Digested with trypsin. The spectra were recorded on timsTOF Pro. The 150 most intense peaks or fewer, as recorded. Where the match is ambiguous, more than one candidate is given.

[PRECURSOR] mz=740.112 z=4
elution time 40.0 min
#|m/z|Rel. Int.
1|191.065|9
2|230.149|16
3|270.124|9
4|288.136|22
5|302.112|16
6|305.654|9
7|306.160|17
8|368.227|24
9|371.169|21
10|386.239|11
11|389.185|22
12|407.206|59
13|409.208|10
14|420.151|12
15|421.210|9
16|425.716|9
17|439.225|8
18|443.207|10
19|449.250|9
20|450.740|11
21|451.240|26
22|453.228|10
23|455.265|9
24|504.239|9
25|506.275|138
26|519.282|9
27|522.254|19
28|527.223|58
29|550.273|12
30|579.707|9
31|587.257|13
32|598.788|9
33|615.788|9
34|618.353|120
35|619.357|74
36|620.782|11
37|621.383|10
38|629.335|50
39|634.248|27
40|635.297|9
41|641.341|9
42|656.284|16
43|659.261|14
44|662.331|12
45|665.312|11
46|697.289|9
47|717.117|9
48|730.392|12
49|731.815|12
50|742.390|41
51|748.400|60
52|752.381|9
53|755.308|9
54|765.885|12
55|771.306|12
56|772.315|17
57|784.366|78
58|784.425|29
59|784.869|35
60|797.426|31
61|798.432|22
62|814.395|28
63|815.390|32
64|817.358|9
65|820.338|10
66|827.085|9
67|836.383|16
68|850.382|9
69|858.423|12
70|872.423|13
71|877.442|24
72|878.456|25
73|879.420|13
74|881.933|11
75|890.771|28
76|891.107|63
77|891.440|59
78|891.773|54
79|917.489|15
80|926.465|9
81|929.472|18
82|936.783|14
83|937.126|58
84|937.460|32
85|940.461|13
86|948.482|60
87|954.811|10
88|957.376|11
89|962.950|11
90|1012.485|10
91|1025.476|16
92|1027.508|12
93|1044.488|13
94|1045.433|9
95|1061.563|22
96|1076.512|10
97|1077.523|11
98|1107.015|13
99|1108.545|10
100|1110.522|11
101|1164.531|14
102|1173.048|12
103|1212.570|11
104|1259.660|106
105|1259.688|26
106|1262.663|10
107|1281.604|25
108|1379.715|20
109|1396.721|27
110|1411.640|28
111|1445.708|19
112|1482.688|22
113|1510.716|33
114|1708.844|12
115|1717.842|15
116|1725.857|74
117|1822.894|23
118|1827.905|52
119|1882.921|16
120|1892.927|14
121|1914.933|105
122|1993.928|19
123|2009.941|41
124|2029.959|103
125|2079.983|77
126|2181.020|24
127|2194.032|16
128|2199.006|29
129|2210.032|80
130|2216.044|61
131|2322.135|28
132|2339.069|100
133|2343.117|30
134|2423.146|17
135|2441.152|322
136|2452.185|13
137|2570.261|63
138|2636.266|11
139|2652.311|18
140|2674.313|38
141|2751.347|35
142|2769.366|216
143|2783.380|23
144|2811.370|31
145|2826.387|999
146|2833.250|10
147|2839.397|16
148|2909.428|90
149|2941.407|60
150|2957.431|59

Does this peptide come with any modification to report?
Yes, record carbamidomethylation on C12.

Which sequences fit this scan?
MGVTKPQWDSTC[+57.0215]AVHPTLAEELVTMR (near certain)

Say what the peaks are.
m/z 306.160: y2
m/z 407.206: y3
m/z 506.275: y4
m/z 748.400: y6
m/z 877.442: y7
m/z 439.225: y7(2+)
m/z 948.482: y8
m/z 1061.563: y9
m/z 1259.660: y11
m/z 1396.721: y12
m/z 1827.905: y16
m/z 1914.933: y17
m/z 2029.959: y18
m/z 2216.044: y19
m/z 2441.152: y21
m/z 814.395: y21(3+)
m/z 890.771: y23(3+)
m/z 2769.366: y24
m/z 2826.387: y25
m/z 288.136: b3
m/z 389.185: b4
m/z 742.390: b7
m/z 522.254: b9(2+)
m/z 731.815: b13(2+)
m/z 2009.941: b18
m/z 2210.032: b20
m/z 2339.069: b21
m/z 2452.185: b22
m/z 730.392: y6-H2O
m/z 1708.844: y15-H2O
m/z 2199.006: y19-NH3
m/z 2423.146: y21-H2O
m/z 1212.570: y21-NH3(2+)
m/z 2751.347: y24-H2O
m/z 270.124: b3-H2O
m/z 371.169: b4-H2O
m/z 1025.476: b9-H2O
m/z 2957.431: parent
m/z 230.149: internal TK
m/z 302.112: internal WD
m/z 386.239: internal GVTK
m/z 420.151: internal STC[+57.0215]A
m/z 449.250: internal HPTL
m/z 527.223: internal PQWD
m/z 891.107: y23(3+) iso1
m/z 891.440: y23(3+) iso2
m/z 891.773: y23(3+) iso3

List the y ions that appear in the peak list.
y2, y3, y4, y6, y7, y8, y9, y11, y12, y16, y17, y18, y19, y21, y23, y24 and y25.